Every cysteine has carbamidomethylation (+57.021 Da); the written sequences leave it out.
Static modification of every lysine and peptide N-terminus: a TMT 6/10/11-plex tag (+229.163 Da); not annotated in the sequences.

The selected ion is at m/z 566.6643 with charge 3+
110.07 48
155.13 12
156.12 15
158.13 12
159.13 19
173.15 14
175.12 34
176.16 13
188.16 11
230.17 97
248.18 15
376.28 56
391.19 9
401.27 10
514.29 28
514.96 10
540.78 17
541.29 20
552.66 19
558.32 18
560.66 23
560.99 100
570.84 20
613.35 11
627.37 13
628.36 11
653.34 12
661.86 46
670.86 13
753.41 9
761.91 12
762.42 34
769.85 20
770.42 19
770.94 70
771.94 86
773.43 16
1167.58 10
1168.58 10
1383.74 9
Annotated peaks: 560.99 precursor-NH3+++, 230.17 intact tag, 376.28 y1, 661.86 b7++, 560.66 precursor-H2O+++, 570.84 y5++, 541.29 b3-NH3, 558.32 b3, 653.34 b7-NH3++, 628.36 y6++
Putative peptide: GRDYEKDK
Confidence in the match: 90%
Other contenders: none in contention
Elemental formula: C66[13C]12H127N16[15N]3O22
Precursor mass error: -0.4 ppm
Matched intensity: 39%
Cleavages seen: 3 of 7
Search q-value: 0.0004
Stretches of unproven order: G1-R2, Y4-D7

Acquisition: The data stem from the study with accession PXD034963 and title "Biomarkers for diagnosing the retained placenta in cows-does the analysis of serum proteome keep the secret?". The material is from Bos taurus. Sample details: material: serum; time: 12-24 h after calving; mixed groups: retained placenta and physiologic puerperium samples plus pooled internal standard. Digestion was done with trypsin. The data come from Q Exactive.